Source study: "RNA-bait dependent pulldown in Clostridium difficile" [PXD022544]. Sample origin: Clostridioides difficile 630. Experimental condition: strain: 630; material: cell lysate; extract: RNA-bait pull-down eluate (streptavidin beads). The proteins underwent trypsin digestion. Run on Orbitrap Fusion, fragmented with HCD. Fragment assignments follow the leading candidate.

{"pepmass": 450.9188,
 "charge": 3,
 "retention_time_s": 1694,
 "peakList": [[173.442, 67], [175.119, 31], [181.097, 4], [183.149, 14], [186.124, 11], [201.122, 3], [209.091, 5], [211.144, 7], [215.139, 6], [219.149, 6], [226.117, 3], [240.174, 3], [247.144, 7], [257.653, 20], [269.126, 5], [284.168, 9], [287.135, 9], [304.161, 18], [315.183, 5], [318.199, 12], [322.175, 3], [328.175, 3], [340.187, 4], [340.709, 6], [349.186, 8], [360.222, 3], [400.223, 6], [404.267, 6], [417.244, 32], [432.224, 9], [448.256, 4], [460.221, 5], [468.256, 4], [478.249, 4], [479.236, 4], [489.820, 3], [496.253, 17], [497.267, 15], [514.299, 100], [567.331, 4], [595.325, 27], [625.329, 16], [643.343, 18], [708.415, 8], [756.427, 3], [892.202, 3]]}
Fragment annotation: 175.119 = y1, 304.161 = y2, 417.244 = y3, 514.299 = y4, 257.653 = y4(2+), 643.343 = y5, 322.175 = y5(2+), 756.427 = y6, 349.186 = b3, 496.253 = b4, 595.325 = b5, 708.415 = b6, 287.135 = y2-NH3, 400.223 = y3-NH3, 497.267 = y4-NH3, 625.329 = y5-H2O, 478.249 = b4-H2O, 479.236 = b4-NH3, 567.331 = a5, 183.149 = int PL-CO, 186.124 = int GK, 211.144 = int PL, 219.149 = int FV-CO, 247.144 = int FV, 340.187 = int IEP
Rank 1: YGKFVIEPLER, 99%
PTMs: none | Elemental formula: C64H99N15O17 | Monoisotopic mass: 1349.7343 Da | Precursor error: +0.2 ppm | Share of listed intensity explained: 70% | Species: Clostridioides difficile